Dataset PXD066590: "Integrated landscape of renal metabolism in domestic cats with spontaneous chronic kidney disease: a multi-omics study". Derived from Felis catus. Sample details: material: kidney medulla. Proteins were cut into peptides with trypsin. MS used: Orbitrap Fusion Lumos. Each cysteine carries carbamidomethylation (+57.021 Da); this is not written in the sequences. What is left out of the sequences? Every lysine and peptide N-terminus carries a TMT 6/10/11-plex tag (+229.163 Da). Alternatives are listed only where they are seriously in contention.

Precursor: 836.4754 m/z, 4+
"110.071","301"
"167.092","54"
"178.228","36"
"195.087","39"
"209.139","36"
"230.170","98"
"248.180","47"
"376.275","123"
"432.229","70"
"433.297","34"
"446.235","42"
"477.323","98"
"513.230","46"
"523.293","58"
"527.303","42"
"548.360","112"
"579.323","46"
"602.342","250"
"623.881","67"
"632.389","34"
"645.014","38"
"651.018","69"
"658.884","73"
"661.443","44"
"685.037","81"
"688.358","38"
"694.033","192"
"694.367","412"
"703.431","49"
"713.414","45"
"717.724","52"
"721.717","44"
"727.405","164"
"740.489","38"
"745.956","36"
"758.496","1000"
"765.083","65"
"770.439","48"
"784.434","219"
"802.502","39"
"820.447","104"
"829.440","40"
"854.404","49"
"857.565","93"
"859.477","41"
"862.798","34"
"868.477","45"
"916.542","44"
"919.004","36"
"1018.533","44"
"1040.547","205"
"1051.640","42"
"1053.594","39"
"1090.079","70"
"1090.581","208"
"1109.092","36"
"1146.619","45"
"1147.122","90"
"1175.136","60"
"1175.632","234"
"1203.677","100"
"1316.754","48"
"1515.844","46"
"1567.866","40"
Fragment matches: 110.071 (Imm-H); 167.092 (int GH-CO); 195.087 (int GH); 230.170 (intact tag); 376.275 (y1); 432.229 (b2); 477.323 (y2); 513.230 (int PATNE); 523.293 (b9 3+); 548.360 (y3); 579.323 (b11 3+); 602.342 (b6 2+); 651.018 (b13 3+); 658.884 (b7 2+); 661.443 (y4); 694.033 (b14 3+); 694.367 (b14 3+ isotope); 740.489 (y5-H2O); 758.496 (y5); 784.434 (b9 2+); 829.440 (b18 3+); 857.565 (y6); 859.477 (b11-H2O 2+); 868.477 (b11 2+); 919.004 (b12 2+); 1040.547 (b14 2+); 1051.640 (y8); 1090.079 (b15 2+); 1146.619 (b16 2+); 1147.122 (b16 2+ isotope); 1175.136 (b17 2+); 1203.677 (b6); 1316.754 (b7); 1567.866 (b9)
Suggested sequence: SDKWIDIHNPATNEVIGHVPLATK, probability 0.99
Monoisotopic mass: 3341.8704 Da
Precursor mass error: +0.6 ppm
Share of listed intensity explained: 70%
Observed mass: 3341.872 Da
Stretches of unproven order: S1-D2, K3-D6, H8-N9, P10-A11